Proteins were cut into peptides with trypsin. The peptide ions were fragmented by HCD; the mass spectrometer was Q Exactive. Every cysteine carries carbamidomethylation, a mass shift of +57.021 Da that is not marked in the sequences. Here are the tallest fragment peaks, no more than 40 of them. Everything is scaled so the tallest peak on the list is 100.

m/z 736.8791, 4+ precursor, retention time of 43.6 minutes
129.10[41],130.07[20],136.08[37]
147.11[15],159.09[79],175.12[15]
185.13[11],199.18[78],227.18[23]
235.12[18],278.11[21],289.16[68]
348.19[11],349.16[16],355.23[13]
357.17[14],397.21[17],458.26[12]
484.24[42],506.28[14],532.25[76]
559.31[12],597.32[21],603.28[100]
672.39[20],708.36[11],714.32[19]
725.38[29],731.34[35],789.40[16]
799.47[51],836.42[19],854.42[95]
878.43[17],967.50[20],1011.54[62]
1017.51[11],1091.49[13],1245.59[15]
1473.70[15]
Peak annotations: 159.09 = imm(W) | 175.12 = y1 | 185.13 = internal LA | 199.18 = a2 | 227.18 = b2 | 235.12 = internal PH | 289.16 = y2 | 355.23 = b3 | 357.17 = y7-H2O++ | 532.25 = y5 | 603.28 = y6 | 714.32 = y7-NH3 | 731.34 = y7 | 1091.49 = y10 | 1473.70 = y14
Candidate peptides:
#1 LIQSDPHNPIDLKPTLASSWQAGADNR (confidence 0.90)
PTMs: none
Molecular formula: C128H202N38O42
Calculated monoisotopic mass: 2943.4839 Da
Explained intensity: 47%
Bonds covered: 9 of 26
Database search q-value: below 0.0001
Residues whose order the peaks leave open: S4-K13, P14-A17, S18-W20, G23-D25